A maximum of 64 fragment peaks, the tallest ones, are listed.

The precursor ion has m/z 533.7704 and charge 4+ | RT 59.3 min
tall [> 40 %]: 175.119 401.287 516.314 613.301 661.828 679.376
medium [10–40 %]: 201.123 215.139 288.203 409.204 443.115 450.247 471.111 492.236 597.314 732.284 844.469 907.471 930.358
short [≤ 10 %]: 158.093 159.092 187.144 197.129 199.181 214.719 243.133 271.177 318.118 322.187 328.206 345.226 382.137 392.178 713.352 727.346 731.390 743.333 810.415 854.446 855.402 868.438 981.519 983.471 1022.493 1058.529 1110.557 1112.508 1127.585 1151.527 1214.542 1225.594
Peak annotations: 175.119 y_1+, 288.203 y_2+, 401.287 y_3+, 516.314 y_4+, 679.376 y_5+, 810.415 y_6+, 907.471 y_7+, 1022.493 y_8+, 1151.527 y_9+, 243.133 b_2+, 844.469 b_7+, 981.519 b_8+, 1110.557 b_9+, 1225.594 b_10+, 613.301 b_10++, 409.204 b_10+++, 661.828 b_11++, 727.346 b_12++, 158.093 y_1-NH3+, 271.177 y_2-NH3+, 215.139 a_2+, 382.137 internal-HED
Ranking:
1. LEQFRVAHEDPMYDIIR - 0.99
PTMs: none
Calculated mass: 2131.0521 Da
Precursor error: +0.2 ppm
Bonds covered: 11 of 16
Species: Mus musculus
Observed mass: 2131.052 Da
Order taken from the database: L1-E2, Q3-A7

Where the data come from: The sample was sourced from Mus musculus. The sample: material: nuclear extract; extract: GFP-trap immunoprecipitate. Proteins were cut into peptides with trypsin. The spectra come from Q Exactive HF-X, and fragmentation was by HCD.